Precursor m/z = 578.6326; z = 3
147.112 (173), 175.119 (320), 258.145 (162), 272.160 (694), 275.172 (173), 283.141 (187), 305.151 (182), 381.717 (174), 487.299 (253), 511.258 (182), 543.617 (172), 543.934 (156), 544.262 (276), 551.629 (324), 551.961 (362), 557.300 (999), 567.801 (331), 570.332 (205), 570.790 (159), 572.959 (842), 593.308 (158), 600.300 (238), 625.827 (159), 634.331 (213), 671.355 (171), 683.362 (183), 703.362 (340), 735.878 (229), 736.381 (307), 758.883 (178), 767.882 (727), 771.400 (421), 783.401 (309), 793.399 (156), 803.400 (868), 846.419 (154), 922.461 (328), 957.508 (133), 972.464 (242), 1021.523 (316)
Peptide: KAEGVDLSGDKM(+15.99)ALQR
Chance of being right: 0.99
Mods: oxidation on M12 | Mass error: -1.0 ppm | Share of listed intensity explained: 59% | Protein: Chaperone protein DnaK (dnaK, A0A3E2VLI7) | Location: 217-232 | Protein's organism: Enterocloster citroniae
Peaks accounted for: y1 175.119 | LSG internal 258.145 | y6++ 381.717 | y4 487.299 | y9++ 511.258 | precursor-CH4SO+++ 557.300 | y10++ 567.801 | precursor-NH3+++ 572.959 | b6 600.300 | y5 634.331 | y13++ 703.362 | y14-CH4SO++ 735.878 | y14-CH4SO++ 13C 736.381 | y14-H2O++ 758.883 | y14++ 767.882 | y15-CH4SO++ 771.400 | y15++ 803.400 | y9-CH4SO 957.508 | b10 972.464

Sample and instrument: The sample: material: cell lysate; treatment: vehicle (DMSO); time: 4 h. The protease here was trypsin. Instrument = Orbitrap Fusion.